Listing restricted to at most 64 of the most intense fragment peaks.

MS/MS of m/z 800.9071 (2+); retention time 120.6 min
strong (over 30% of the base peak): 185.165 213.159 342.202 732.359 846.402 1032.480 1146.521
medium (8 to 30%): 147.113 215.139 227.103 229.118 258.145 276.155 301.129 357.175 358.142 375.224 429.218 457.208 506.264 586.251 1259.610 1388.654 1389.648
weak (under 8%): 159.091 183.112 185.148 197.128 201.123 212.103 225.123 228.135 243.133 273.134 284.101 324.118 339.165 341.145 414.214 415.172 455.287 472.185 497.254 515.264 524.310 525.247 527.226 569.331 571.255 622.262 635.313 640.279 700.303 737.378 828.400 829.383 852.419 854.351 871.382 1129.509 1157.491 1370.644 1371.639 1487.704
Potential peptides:
#1 IVELNWNPEMVEK	99%
Error: +1.9 ppm
Intensity explained: 89%
Backbone bonds with an ion: 10 of 12
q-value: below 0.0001
Protein's organism: Bdellovibrio bacteriovorus
Neutral mass: 1599.800 Da
Explained peaks: 147.113 = y1, 159.091 = immonium W, 185.165 = a2, 201.123 = int VE-CO, 212.103 = int NP, 213.159 = b2, 215.139 = int EL-CO, 225.123 = int EL-H2O, 227.103 = int PE, 228.135 = int LN, 229.118 = int VE, 243.133 = int EL, 258.145 = y2-H2O, 273.134 = int NW-CO, 276.155 = y2, 301.129 = int NW, 339.165 = int ELN-H2O, 341.145 = int NPE, 342.202 = b3, 357.175 = int ELN, 358.142 = int PEM, 375.224 = y3, 414.214 = int LNW, 415.172 = int NWN, 455.287 = b4, 457.208 = int PEMV, 472.185 = int NPEM, 506.264 = y4, 527.226 = int WNPE, 569.331 = b5, 586.251 = int PEMVE, 732.359 = y6, 828.400 = y7-H2O, 829.383 = y7-NH3, 846.402 = y7, 852.419 = b7-NH3, 1032.480 = y8, 1146.521 = y9, 1259.610 = y10, 1370.644 = y11-H2O, 1371.639 = y11-H2O isotope, 1388.654 = y11, 1389.648 = y11 isotope

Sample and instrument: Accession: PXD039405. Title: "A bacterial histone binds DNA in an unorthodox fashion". Enzyme used for proteolysis: trypsin. How were the ions fragmented? By HCD.